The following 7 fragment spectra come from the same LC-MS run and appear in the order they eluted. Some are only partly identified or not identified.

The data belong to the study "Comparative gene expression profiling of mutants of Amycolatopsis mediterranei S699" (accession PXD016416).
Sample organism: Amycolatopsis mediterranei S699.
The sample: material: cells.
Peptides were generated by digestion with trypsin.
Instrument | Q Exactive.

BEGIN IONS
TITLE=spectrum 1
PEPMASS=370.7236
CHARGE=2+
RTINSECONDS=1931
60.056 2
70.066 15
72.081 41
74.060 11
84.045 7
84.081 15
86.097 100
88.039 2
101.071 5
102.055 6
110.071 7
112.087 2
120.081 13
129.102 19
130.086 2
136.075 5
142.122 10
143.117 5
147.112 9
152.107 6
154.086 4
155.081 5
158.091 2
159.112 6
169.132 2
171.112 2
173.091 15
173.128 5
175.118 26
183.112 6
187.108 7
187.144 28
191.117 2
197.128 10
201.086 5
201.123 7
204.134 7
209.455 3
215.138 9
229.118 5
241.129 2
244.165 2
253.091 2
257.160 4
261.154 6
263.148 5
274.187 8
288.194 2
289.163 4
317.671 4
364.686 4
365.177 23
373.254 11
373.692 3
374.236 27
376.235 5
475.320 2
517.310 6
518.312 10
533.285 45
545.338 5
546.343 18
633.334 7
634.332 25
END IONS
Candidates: no reliable match

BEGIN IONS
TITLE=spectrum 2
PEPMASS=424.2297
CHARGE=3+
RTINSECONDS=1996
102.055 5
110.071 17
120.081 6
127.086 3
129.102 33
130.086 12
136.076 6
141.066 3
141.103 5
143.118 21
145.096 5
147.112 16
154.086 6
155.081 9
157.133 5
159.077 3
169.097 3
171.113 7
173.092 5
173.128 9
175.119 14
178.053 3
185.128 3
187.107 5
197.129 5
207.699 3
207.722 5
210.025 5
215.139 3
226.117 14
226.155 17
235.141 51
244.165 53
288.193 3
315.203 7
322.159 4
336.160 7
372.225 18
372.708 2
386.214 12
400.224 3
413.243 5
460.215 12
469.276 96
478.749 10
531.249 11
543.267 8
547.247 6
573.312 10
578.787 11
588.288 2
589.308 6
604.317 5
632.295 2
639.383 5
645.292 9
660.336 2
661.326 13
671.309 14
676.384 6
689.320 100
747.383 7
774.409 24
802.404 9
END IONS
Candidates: no reliable match

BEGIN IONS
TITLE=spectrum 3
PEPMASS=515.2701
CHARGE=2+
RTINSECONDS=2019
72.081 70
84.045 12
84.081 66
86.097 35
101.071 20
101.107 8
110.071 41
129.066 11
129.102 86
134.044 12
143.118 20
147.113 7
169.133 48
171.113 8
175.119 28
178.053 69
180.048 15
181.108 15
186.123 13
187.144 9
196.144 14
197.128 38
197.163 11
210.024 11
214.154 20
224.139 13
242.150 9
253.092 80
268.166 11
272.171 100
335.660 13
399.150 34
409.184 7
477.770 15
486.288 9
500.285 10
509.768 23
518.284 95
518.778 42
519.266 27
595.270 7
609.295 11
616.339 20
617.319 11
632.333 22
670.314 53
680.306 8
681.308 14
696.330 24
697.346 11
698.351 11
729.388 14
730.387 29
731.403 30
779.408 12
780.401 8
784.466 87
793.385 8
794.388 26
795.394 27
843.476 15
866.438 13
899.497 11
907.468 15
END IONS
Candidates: no reliable match

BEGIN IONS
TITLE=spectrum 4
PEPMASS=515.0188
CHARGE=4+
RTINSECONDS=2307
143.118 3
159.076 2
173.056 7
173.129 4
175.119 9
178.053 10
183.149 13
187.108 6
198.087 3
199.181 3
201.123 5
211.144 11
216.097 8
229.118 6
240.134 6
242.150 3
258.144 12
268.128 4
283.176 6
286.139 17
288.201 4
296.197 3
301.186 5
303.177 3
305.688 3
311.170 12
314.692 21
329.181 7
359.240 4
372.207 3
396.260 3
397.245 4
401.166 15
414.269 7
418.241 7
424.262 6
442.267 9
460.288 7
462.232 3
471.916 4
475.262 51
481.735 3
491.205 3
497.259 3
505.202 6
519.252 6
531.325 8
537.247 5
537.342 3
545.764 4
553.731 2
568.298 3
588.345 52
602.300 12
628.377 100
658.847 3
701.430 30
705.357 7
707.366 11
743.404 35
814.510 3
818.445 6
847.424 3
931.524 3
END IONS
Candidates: no reliable match
Part of the spectrum fits: DGLDPATALR, 2+, precursor 514.77. Ions: b2 (173.06); y1 (175.12); b3 (286.14); y2 (288.20); y3 (359.24); b4 (401.17); y4 (460.29); y5 (531.33); y6 (628.38); y7 (743.40)

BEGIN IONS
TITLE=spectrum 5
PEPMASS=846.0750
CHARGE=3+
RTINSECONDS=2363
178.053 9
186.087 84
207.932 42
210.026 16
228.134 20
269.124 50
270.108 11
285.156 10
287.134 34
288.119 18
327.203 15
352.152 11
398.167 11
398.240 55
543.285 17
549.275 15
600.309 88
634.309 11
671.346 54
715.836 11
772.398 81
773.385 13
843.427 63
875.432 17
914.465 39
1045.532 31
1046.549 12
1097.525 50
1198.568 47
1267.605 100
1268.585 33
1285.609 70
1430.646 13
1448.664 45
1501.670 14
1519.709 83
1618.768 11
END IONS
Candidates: none found

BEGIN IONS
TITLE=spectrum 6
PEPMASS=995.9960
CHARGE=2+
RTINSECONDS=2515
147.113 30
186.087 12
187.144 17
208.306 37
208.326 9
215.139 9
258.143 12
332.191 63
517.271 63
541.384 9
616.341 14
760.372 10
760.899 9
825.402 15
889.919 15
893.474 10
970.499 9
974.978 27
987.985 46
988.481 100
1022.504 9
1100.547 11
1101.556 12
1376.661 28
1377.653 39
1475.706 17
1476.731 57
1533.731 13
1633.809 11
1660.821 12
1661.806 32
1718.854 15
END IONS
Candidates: no confident match

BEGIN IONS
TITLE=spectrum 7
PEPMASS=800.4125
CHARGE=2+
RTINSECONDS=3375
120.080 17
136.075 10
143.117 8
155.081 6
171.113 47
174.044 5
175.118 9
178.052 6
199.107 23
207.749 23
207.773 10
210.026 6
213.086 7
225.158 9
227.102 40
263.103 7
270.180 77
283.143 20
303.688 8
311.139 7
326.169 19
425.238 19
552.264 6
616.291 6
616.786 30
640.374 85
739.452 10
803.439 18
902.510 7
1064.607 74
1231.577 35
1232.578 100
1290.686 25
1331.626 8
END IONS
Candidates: unassigned